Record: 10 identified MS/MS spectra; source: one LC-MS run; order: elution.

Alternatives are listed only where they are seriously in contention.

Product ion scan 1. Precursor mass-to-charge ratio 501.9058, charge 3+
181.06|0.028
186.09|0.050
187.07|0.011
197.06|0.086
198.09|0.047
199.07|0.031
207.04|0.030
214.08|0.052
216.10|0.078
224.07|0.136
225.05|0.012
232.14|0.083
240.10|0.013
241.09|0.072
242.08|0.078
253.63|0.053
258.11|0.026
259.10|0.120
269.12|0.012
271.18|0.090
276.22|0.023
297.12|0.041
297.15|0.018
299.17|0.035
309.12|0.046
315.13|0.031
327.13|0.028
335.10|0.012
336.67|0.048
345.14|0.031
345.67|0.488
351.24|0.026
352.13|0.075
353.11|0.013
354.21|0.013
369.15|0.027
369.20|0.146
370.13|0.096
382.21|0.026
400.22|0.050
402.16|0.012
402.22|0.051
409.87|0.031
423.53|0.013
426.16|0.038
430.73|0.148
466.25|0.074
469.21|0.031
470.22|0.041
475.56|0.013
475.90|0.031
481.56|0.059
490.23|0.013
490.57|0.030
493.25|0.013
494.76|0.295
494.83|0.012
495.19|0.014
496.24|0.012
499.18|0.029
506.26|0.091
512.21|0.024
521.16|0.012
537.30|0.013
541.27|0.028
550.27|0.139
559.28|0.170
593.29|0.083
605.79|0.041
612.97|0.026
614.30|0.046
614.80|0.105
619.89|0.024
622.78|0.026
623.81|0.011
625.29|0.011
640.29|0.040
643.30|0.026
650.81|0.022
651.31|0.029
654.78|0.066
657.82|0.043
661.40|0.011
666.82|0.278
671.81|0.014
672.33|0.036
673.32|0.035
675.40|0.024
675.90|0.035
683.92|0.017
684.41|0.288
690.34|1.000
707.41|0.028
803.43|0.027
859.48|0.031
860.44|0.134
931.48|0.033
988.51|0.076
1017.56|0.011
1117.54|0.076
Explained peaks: 232.14 (y2), 369.20 (y3), 506.26 (y4), 253.63 (y4 2+), 593.29 (y5), 297.15 (y5 2+), 690.34 (y6), 345.67 (y6 2+), 803.43 (y7), 402.22 (y7 2+), 860.44 (y8), 430.73 (y8 2+), 931.48 (y9), 466.25 (y9 2+), 988.51 (y10), 494.76 (y10 2+), 1117.54 (y11), 559.28 (y11 2+), 666.82 (y13 2+), 259.10 (b2), 672.33 (y6-H2O), 673.32 (y6-NH3), 336.67 (y6-H2O 2+), 550.27 (y11-H2O 2+), 614.30 (y12-H2O 2+), 614.80 (y12-NH3 2+), 657.82 (y13-H2O 2+), 241.09 (b2-H2O), 242.08 (b2-NH3), 370.13 (b3-NH3), 499.18 (b4-NH3), 186.09 (int. GAG), 187.07 (int. EG), 198.09 (int. SQ-H2O), 216.10 (int. SQ), 240.10 (int. QE-H2O), 258.11 (int. QE), 297.12 (int. QEG-H2O), 299.17 (int. GAGL), 315.13 (int. QEG), 327.13 (int. SQE-H2O), 345.14 (int. SQE)
Sequences that fit:
* [Carbamyl]-QSQEGAGLPSHHGR: 0.99
Formula: C60H94N24O22
Taxon: Homo sapiens

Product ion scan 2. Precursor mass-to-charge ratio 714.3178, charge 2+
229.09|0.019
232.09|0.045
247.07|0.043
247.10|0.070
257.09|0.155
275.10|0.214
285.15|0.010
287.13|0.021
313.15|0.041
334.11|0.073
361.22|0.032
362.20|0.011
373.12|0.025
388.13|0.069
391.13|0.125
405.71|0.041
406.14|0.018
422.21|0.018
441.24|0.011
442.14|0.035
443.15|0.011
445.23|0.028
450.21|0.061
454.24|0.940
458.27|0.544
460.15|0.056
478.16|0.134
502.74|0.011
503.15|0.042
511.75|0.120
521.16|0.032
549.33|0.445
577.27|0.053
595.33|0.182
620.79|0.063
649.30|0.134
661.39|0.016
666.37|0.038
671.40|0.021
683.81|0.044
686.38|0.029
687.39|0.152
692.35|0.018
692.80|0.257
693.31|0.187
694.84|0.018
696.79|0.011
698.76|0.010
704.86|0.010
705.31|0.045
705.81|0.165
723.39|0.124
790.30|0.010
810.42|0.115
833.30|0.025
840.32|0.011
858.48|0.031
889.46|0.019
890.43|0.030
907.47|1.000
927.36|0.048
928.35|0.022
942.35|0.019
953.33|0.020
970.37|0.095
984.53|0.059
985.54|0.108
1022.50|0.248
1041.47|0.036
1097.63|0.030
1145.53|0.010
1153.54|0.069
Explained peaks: 361.22 (y3), 458.27 (y4), 595.33 (y5), 666.37 (y6), 723.39 (y7), 362.20 (y7 2+), 810.42 (y8), 405.71 (y8 2+), 907.47 (y9), 454.24 (y9 2+), 1022.50 (y10), 511.75 (y10 2+), 1153.54 (y11), 577.27 (y11 2+), 620.79 (y12 2+), 649.30 (y13 2+), 275.10 (b3), 406.14 (b4), 521.16 (b5), 833.30 (b9), 970.37 (b10), 441.24 (y4-NH3), 889.46 (y9-H2O), 445.23 (y9-H2O 2+), 502.74 (y10-H2O 2+), 257.09 (b3-H2O), 388.13 (b4-H2O), 503.15 (b5-H2O), 247.10 (a3), 705.31 (precursor-H2O 2+), 705.81 (precursor-NH3 2+), 247.07 (int. MD), 313.15 (int. PSGA), 334.11 (int. SMD), 391.13 (int. GSMD), 450.21 (int. PSGAH)
Sequences that fit:
* [Carbamyl]-SGSMDPSGAHPSVR: 0.99
Formula: C56H90N20O22S
Taxon: Homo sapiens

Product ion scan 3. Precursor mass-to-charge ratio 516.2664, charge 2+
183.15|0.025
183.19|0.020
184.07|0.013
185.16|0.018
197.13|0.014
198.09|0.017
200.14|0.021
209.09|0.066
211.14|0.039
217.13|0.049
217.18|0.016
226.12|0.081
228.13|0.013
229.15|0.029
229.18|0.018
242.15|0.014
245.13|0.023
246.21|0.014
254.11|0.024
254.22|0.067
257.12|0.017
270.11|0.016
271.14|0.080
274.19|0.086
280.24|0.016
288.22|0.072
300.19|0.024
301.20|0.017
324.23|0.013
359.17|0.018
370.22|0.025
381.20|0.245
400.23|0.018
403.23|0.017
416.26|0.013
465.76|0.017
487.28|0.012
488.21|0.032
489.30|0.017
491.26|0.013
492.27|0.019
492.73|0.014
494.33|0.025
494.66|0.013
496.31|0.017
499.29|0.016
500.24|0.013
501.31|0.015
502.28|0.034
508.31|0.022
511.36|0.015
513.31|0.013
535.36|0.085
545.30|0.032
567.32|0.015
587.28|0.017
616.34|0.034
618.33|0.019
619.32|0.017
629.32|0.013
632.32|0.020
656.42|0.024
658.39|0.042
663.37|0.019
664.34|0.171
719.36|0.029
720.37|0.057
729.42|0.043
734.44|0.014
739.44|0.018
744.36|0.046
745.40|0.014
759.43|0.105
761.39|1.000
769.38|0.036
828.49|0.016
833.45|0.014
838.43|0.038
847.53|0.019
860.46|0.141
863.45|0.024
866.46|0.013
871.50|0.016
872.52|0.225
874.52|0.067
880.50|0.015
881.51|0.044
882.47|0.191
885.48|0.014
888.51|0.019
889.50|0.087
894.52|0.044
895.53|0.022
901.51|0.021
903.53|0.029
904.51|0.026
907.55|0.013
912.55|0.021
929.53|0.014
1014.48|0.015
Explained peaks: 274.19 (y2), 403.23 (y3), 664.34 (y5), 761.39 (y6), 381.20 (y6 2+), 860.46 (y7), 271.14 (b2), 500.24 (y4-NH3), 744.36 (y6-NH3), 254.11 (b2-NH3), 359.17 (int. PFN), 488.21 (int. PFNE), 587.28 (int. PFNEV)
Sequences that fit:
* [Carbamyl]-QVPFNEVR: 0.98
Formula: C45H70N14O14
Taxon: Homo sapiens

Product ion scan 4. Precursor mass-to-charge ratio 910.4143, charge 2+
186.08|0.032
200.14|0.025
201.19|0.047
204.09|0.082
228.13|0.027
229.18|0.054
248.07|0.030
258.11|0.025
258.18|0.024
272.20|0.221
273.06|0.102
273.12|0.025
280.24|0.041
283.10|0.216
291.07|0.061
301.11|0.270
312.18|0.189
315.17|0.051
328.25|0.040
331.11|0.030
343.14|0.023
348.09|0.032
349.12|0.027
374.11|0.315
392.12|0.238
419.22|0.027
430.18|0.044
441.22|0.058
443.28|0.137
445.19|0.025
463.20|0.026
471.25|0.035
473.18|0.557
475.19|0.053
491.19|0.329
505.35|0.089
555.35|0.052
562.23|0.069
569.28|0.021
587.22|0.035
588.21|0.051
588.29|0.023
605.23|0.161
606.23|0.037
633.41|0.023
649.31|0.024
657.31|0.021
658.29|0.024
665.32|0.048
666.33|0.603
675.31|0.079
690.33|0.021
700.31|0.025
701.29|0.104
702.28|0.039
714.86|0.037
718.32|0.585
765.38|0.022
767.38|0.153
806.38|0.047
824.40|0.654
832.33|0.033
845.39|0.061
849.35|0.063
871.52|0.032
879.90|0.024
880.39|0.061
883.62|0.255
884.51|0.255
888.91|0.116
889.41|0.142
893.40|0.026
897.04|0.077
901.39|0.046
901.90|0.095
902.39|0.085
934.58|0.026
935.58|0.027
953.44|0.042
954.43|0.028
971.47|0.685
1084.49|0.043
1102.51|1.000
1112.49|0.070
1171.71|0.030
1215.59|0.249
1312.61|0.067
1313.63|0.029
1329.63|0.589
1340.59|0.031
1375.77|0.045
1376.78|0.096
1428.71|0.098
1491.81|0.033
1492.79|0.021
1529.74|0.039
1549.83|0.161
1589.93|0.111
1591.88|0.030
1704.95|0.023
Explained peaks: 312.18 (y2), 441.22 (y3), 569.28 (y4), 666.33 (y5), 767.38 (y6), 824.40 (y7), 971.47 (y8), 1102.51 (y9), 1215.59 (y10), 1329.63 (y11), 665.32 (y11 2+), 1428.71 (y12), 714.86 (y12 2+), 1529.74 (y13), 765.38 (y13 2+), 845.39 (y14 2+), 291.07 (b2), 392.12 (b3), 491.19 (b4), 605.23 (b5), 718.32 (b6), 849.35 (b7), 649.31 (y5-NH3), 806.38 (y7-H2O), 1084.49 (y9-H2O), 1312.61 (y11-NH3), 273.06 (b2-H2O), 374.11 (b3-H2O), 473.18 (b4-H2O), 587.22 (b5-H2O), 588.21 (b5-NH3), 700.31 (b6-H2O), 701.29 (b6-NH3), 832.33 (b7-NH3), 463.20 (a4), 690.33 (a6), 901.90 (precursor-NH3 2+), 200.14 (int. NI-CO), 228.13 (int. NI), 258.11 (int. QE), 315.17 (int. TVN), 475.19 (int. C[Carbamidomethyl]TVN)
Sequences that fit:
* [Carbamyl]-SC[Carbamidomethyl]TVNIMFGTPQEHR: 0.99
Formula: C75H118N24O25S2
Taxon: Homo sapiens

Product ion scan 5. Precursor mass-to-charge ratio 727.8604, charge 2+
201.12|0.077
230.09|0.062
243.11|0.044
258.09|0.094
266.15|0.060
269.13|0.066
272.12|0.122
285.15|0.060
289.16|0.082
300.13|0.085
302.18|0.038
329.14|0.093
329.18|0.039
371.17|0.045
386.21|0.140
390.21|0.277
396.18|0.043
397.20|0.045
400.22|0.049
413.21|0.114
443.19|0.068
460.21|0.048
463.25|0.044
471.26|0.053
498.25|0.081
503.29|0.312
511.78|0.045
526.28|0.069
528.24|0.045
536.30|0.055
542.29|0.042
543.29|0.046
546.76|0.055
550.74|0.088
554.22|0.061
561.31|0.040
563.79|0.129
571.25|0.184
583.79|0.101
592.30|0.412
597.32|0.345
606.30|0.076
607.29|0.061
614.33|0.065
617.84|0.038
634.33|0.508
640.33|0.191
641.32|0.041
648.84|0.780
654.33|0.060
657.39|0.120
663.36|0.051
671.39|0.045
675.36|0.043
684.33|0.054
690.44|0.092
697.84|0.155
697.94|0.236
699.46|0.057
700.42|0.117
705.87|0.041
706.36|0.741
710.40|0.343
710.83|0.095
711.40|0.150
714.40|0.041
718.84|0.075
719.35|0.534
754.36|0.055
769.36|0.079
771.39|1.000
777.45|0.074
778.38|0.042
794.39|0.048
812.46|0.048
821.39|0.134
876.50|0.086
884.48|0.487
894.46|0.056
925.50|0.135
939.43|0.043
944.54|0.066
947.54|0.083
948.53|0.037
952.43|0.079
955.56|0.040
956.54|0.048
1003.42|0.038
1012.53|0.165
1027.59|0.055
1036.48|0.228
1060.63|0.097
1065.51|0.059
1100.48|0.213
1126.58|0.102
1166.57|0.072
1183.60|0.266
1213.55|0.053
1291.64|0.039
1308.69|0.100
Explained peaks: 289.16 (y2), 390.21 (y3), 503.29 (y4), 634.33 (y5), 771.39 (y6), 884.48 (y7), 1012.53 (y8), 1126.58 (y9), 563.79 (y9 2+), 1183.60 (y10), 592.30 (y10 2+), 648.84 (y11 2+), 272.12 (b2), 329.14 (b3), 443.19 (b4), 571.25 (b5), 684.33 (b6), 821.39 (b7), 952.43 (b8), 1065.51 (b9), 1166.57 (b10), 583.79 (b10 2+), 754.36 (y6-NH3), 640.33 (y11-NH3 2+), 554.22 (b5-NH3), 719.35 (precursor-NH3 2+), 243.11 (int. NQ), 285.15 (int. IGN), 300.13 (int. GNQ), 329.18 (int. LTN), 413.21 (int. IGNQ)
Sequences that fit:
* [Carbamyl]-DIGNQLHMLTNR: 0.99
Formula: C59H99N21O20S
Taxon: Homo sapiens

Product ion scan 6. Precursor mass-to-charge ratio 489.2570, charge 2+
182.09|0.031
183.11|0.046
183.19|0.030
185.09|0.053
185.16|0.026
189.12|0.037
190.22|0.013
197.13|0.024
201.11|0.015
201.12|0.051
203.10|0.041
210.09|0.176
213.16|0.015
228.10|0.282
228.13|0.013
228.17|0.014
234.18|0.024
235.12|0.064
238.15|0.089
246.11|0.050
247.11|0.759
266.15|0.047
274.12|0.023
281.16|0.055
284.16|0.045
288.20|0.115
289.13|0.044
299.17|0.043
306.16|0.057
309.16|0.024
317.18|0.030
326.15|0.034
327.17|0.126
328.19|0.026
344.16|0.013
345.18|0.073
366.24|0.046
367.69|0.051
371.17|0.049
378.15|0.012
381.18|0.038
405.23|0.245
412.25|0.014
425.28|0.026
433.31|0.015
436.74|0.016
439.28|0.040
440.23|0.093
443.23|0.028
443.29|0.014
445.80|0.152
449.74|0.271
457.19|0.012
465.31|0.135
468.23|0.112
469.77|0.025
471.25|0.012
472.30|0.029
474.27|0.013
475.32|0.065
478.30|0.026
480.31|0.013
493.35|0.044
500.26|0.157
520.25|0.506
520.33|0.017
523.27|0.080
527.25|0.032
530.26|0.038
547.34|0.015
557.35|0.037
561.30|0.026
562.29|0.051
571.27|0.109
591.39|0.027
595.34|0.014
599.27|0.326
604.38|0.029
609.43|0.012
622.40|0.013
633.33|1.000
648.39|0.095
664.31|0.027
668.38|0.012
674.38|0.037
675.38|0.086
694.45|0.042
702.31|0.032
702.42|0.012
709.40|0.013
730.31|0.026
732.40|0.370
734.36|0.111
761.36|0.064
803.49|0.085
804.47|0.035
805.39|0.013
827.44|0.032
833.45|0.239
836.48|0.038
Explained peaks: 306.16 (y2), 405.23 (y3), 520.25 (y4), 633.33 (y5), 732.40 (y6), 833.45 (y7), 246.11 (b2), 345.18 (b3), 289.13 (y2-NH3), 228.10 (b2-H2O), 327.17 (b3-H2O), 317.18 (a3), 328.19 (int. VLD)
Sequences that fit:
* [Carbamyl]-TTVLDVMR: 0.99
Formula: C40H72N12O14S

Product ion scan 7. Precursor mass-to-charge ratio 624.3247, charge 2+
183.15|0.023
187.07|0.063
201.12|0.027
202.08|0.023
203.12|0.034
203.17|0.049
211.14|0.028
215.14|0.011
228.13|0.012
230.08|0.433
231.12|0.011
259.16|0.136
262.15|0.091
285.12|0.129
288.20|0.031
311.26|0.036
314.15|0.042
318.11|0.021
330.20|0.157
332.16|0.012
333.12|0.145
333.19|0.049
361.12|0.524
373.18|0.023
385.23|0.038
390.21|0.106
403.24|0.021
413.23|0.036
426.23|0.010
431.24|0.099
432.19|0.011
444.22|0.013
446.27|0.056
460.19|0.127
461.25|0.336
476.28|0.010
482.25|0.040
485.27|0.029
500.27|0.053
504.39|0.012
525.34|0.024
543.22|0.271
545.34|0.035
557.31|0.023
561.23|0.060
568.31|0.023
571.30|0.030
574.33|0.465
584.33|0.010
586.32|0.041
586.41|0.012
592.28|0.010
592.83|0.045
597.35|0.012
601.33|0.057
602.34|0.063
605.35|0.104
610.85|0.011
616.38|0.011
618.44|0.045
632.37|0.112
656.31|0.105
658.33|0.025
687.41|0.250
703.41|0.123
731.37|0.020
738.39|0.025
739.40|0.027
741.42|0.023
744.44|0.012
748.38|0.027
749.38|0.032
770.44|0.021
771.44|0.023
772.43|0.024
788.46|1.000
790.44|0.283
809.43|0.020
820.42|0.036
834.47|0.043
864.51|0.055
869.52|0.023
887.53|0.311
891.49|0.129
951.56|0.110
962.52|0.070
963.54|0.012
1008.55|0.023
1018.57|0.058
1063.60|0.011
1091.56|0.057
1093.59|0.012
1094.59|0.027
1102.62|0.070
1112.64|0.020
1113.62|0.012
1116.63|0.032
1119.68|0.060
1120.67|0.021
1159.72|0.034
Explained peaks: 262.15 (y2), 390.21 (y3), 461.25 (y4), 574.33 (y5), 687.41 (y6), 788.46 (y7), 887.53 (y8), 1018.57 (y9), 230.08 (b2), 361.12 (b3), 460.19 (b4), 561.23 (b5), 373.18 (y3-NH3), 444.22 (y4-NH3), 557.31 (y5-NH3), 770.44 (y7-H2O), 771.44 (y7-NH3), 869.52 (y8-H2O), 543.22 (b5-H2O), 656.31 (b6-H2O), 202.08 (a2), 333.12 (a3), 432.19 (a4), 201.12 (int. VT), 203.12 (int. MV-CO), 215.14 (int. TI), 231.12 (int. MV), 314.15 (int. MVT-H2O), 332.16 (int. MVT)
Sequences that fit:
* [Carbamyl]-GEMVTILAQSR: 0.99
Formula: C51H90N16O18S
Taxon: Homo sapiens

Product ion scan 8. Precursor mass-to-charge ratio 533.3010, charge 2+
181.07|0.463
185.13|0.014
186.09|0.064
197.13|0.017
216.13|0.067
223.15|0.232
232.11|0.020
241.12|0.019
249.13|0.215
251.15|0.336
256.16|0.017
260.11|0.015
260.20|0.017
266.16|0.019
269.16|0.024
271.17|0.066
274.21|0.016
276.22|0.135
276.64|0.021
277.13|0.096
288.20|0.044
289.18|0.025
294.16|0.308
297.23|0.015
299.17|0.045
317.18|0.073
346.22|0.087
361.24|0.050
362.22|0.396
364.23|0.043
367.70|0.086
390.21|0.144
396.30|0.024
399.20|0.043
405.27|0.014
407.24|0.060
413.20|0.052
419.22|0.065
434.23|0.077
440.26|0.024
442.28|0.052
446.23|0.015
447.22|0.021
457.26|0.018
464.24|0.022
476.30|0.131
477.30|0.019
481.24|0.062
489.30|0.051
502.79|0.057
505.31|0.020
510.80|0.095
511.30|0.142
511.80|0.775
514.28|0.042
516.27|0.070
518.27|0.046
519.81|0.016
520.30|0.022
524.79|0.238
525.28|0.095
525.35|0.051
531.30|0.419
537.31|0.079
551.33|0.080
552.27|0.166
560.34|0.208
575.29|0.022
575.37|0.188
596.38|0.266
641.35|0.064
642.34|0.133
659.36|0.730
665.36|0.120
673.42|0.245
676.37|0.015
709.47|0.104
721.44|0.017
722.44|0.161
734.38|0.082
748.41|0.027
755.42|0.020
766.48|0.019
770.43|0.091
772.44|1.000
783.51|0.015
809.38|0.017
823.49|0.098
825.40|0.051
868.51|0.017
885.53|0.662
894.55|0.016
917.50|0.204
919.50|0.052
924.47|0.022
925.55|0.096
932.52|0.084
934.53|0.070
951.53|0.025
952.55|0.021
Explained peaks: 288.20 (y2), 531.30 (y4), 659.36 (y5), 772.44 (y6), 885.53 (y7), 181.07 (b1), 294.16 (b2), 407.24 (b3), 271.17 (y2-NH3), 457.26 (y3-NH3), 514.28 (y4-NH3), 642.34 (y5-NH3), 755.42 (y6-NH3), 868.51 (y7-NH3), 518.27 (b4-NH3), 575.29 (b5-NH3), 524.79 (precursor-NH3 2+)
Sequences that fit:
* [Carbamyl]-HLLQGWLR: 0.99
Formula: C49H76N16O11
Taxon: Homo sapiens

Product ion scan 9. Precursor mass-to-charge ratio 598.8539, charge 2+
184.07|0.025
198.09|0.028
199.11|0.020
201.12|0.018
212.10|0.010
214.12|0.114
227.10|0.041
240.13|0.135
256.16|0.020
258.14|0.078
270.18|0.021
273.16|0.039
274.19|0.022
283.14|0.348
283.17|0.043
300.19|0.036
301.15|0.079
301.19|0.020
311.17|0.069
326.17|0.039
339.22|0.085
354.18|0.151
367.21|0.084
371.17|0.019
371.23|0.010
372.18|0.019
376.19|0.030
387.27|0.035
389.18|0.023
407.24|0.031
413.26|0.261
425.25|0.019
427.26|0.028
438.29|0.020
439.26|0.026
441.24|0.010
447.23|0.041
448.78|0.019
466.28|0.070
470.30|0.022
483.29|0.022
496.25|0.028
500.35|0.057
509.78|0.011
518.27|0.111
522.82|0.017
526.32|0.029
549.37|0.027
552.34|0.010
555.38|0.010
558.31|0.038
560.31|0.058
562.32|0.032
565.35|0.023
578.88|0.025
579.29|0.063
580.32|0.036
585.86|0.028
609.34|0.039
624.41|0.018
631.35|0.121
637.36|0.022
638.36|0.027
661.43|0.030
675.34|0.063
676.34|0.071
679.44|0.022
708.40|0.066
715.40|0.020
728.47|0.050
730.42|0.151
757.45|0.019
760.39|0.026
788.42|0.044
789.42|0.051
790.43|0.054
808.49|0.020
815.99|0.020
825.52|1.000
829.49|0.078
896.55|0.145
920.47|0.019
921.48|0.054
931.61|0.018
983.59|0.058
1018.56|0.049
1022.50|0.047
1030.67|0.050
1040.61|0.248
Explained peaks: 274.19 (y2), 387.27 (y3), 500.35 (y4), 728.47 (y6), 825.52 (y7), 413.26 (y7 2+), 896.55 (y8), 448.78 (y8 2+), 983.59 (y9), 1040.61 (y10), 214.12 (b2), 301.15 (b3), 808.49 (y7-NH3), 483.29 (y9-H2O 2+), 283.14 (b3-H2O), 354.18 (b4-H2O), 273.16 (a3), 199.11 (int. PE-CO), 227.10 (int. PE), 326.17 (int. PEV), 439.26 (int. PEVL), 552.34 (int. PEVLL)
Sequences that fit:
* [Carbamyl]-LGSAPEVLLVR: 0.99
Formula: C53H93N15O16
Taxon: Homo sapiens

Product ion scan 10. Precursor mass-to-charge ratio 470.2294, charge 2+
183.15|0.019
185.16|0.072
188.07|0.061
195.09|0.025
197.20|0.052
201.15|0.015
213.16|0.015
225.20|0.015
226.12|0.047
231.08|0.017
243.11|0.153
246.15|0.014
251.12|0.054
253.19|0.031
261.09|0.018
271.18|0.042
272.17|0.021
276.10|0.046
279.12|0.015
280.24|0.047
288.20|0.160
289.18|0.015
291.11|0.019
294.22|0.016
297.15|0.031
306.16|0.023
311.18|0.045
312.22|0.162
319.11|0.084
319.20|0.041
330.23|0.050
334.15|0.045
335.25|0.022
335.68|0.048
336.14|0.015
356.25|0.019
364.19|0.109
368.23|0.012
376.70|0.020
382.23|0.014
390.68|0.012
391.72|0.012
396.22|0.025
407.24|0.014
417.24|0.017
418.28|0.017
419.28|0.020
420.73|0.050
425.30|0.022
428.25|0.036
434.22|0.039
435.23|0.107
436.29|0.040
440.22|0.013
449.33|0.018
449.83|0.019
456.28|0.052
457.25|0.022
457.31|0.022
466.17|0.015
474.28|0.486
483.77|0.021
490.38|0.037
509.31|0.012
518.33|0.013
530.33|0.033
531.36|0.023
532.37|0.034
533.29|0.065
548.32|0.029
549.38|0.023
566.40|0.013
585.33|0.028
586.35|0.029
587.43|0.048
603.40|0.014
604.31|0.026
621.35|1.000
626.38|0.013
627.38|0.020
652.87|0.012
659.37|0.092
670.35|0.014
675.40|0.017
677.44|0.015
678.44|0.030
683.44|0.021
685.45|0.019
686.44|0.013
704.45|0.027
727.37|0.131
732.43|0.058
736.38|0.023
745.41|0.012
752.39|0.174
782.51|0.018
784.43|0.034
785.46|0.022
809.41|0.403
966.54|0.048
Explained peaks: 288.20 (y2), 474.28 (y3), 621.35 (y4), 311.18 (y4 2+), 752.39 (y5), 376.70 (y5 2+), 809.41 (y6), 188.07 (b2), 319.11 (b3), 466.17 (b4), 271.18 (y2-NH3), 457.25 (y3-NH3), 291.11 (a3), 251.12 (int. MF-CO), 279.12 (int. MF), 306.16 (int. FW-CO), 334.15 (int. FW), 336.14 (int. GMF)
Sequences that fit:
* [Carbamyl]-SGMFWLR: 0.98
Formula: C43H62N12O10S
Taxon: Homo sapiens

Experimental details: Sample: Homo sapiens. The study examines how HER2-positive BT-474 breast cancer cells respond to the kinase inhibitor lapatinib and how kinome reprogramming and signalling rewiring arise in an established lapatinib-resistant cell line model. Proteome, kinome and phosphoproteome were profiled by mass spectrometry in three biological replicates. Sample details: strain: BT-474; material: cultured breast cancer cells; extract: full proteome, hydrophilic strong anion exchange fractionation; fraction: 5. The proteins underwent trypsin digestion. The experiment used HCD for fragmentation.